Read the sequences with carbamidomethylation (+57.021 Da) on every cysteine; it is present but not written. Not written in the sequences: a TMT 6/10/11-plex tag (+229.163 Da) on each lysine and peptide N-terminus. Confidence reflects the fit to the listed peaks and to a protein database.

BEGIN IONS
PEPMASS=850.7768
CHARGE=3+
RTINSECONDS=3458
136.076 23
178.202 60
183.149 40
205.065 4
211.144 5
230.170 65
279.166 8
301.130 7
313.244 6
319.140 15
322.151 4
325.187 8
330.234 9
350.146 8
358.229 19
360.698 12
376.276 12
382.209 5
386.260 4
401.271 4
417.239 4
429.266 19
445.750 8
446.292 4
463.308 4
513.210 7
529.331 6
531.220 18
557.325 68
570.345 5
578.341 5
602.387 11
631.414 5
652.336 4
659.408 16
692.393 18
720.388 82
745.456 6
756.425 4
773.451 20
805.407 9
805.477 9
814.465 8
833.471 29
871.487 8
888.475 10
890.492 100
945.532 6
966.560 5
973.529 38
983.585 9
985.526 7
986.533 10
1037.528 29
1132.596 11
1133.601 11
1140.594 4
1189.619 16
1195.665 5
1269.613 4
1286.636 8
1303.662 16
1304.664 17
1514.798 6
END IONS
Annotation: [(319.140, "y2"), (531.220, "y4"), (888.475, "y5"), (1132.596, "y7"), (1189.619, "y8"), (1303.662, "y9"), (652.336, "y9++"), (358.229, "b1"), (429.266, "b2"), (557.325, "b3"), (720.388, "b4"), (833.471, "b5"), (890.492, "b6"), (1037.528, "b7"), (301.130, "y2-H2O"), (513.210, "y4-H2O"), (1286.636, "y9-NH3"), (973.529, "b7-CH4SO"), (330.234, "a1"), (401.271, "a2"), (529.331, "a3"), (692.393, "a4"), (805.477, "a5"), (183.149, "int PI-CO"), (205.065, "int GM(+15.99)"), (211.144, "int PI"), (325.187, "int PIN"), (350.146, "int PDH"), (382.209, "int PING"), (570.345, "int KPD"), (602.387, "int PFK"), (659.408, "int GPFK"), (814.465, "int PFKPD"), (136.076, "Y immonium"), (230.170, "cleaved tag"), (1133.601, "y7 isotope"), (1304.664, "y9 isotope")]
Possible identities:
1) QAQYLGM(+15.99)PINGPFKPDHY (almost certain)
Mods: oxidation on M7; Bond coverage: 13 of 17; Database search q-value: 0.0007; Precursor neutral mass: 2549.309 Da; Termini: one end was not made by the enzyme; Stretches of unproven order: P8-I9, P12-F13, P15-D16, H17-Y18

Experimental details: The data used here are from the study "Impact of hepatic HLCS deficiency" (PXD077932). Organism(s): Mus musculus. Recorded for this sample: run type: fraction series; material: liver; genotype: Hlcs floxed; time: 24 h fasted; tmt mix: eGFP-injected control and iCre-injected Hlcs liver knockout; fraction: 7. For digestion, trypsin was used. Run on Orbitrap Fusion Lumos, fragmented with HCD.